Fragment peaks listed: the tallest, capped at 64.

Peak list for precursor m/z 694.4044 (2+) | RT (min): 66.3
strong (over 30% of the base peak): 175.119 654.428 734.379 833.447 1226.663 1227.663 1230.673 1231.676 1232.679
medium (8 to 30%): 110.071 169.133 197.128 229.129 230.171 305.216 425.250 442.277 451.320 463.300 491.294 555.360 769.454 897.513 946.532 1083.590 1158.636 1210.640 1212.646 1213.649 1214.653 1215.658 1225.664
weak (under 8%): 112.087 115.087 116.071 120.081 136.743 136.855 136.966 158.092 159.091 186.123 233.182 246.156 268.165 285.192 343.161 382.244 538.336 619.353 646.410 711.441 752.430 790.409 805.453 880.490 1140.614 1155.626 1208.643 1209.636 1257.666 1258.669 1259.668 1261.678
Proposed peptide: (+304.21)-WQDVLPVAR
ID confidence: confident
Mods: a TMTpro tag on the N-terminus
Molecular formula: C58[13C]7H103N15[15N]2O16
Calculated monoisotopic mass: 1386.7944 Da
Precursor mass error: -0.1 ppm
Explained intensity: 43%
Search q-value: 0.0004
Protein match: Tetratricopeptide repeat protein 38 (TTC38, Q5R3I4)
Protein positions: 313-321
Species: Homo sapiens
Residues the ladder does not order: P6-V7
Annotation: 175.119 -> y1 | 246.156 -> y2 | 442.277 -> y4 | 555.360 -> y5 | 654.428 -> y6 | 769.454 -> y7 | 897.513 -> y8 | 491.294 -> b1 | 619.353 -> b2 | 734.379 -> b3 | 833.447 -> b4 | 946.532 -> b5 | 158.092 -> y1-NH3 | 229.129 -> y2-NH3 | 425.250 -> y4-NH3 | 538.336 -> y5-NH3 | 752.430 -> y7-NH3 | 880.490 -> y8-NH3 | 463.300 -> a1 | 805.453 -> a4 | 268.165 -> PVA internal | 343.161 -> QDV internal | 112.087 -> immonium R-NH3 | 159.091 -> immonium W | 305.216 -> tag ion

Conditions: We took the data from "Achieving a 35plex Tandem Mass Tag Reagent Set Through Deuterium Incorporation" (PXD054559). The sample was prepared from Homo sapiens. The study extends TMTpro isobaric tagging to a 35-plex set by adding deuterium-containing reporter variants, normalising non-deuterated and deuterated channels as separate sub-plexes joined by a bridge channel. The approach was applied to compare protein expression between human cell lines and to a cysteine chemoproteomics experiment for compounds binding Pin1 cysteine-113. Sample conditions: material: cells. Digestion: trypsin. Fragmentation mode: HCD.